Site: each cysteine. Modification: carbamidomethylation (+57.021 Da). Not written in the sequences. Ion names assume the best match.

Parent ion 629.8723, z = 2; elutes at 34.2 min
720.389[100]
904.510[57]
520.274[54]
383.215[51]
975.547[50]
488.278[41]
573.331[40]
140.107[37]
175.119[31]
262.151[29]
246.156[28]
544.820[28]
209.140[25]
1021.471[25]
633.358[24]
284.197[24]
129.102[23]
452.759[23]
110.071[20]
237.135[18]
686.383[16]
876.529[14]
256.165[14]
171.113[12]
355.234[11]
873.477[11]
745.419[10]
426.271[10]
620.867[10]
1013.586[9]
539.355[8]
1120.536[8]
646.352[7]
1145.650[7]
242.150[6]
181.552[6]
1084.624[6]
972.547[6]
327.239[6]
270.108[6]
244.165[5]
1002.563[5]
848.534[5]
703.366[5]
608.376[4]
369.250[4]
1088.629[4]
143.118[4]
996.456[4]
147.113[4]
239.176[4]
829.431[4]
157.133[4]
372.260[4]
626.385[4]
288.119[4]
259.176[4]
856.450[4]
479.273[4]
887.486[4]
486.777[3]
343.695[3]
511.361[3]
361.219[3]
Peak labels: y6 at 720.389, y7 at 904.510, y4 at 520.274, y3 at 383.215, y8 at 975.547, y8^2 at 488.278, y10^2 at 573.331, y1 at 175.119, y2 at 246.156, y9^2 at 544.820, y5 at 633.358, b3 at 284.197, y7^2 at 452.759, imm. H at 110.071, b8 at 876.529, int(AK[Propionyl]) at 256.165, b2 at 171.113, b4 at 355.234, int(GLAK[Propionyl]) at 426.271, precursor-H2O^2 at 620.867, b9 at 1013.586, b5 at 539.355, y10 at 1145.650, int(GLA) at 242.150, b10 at 1084.624, a4 at 327.239, a8 at 848.534, y6-NH3 at 703.366, b6-H2O at 608.376, int(LAK[Propionyl]) at 369.250, y9 at 1088.629, a2 at 143.118, b6 at 626.385, y8-H2O^2 at 479.273, y7-NH3 at 887.486, a5 at 511.361
Top hit: LGLAK[Propionyl]SIHHAR, probability 90%
Calculated mass: 1257.7306 Da
Error: -0.4 ppm
Matched intensity: 72%

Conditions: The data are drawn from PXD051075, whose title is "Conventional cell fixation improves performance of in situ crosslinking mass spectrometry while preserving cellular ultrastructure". Organisms in this study: Escherichia coli and Homo sapiens. The enzyme used for digestion was trypsin. The mass spectrometer used was Orbitrap Eclipse, with HCD as the fragmentation method.